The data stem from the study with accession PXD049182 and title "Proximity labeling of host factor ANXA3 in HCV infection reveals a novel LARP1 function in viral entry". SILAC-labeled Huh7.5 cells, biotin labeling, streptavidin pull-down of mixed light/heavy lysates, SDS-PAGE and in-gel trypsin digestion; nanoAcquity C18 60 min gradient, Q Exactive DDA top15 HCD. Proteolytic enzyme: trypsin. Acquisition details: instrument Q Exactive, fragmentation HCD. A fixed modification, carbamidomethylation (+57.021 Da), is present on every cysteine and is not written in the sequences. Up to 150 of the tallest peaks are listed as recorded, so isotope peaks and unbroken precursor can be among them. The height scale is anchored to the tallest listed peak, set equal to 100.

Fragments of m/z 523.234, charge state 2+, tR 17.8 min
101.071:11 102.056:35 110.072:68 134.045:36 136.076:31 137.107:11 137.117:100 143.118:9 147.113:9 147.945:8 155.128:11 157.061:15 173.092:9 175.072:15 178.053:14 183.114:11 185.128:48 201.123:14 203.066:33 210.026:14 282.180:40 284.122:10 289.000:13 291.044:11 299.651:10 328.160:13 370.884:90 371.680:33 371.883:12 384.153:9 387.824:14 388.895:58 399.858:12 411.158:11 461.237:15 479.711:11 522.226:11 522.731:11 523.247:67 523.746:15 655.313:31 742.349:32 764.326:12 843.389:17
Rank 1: SDTSGHFER(+10) - high, 99%
Modifications: a heavy SILAC label on R9 | Formula: C36[13C]6H62N10[15N]4O17 | Calculated monoisotopic mass: 1044.4500 Da | Cleavages seen: 7 of 8 | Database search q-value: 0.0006 | Observed mass: 1044.453 Da | Order taken from the database: F7-E8
Fragment ions:
- E immonium, 102.056
- H immonium, 110.072
- a2, 175.072
- y1, 185.128
- b2, 203.066
- y4^2, 299.651
- y5^2, 328.160
- y6^2, 371.680
- y3, 461.237
- y8^2, 479.711
- y5, 655.313
- y6, 742.349
- y7, 843.389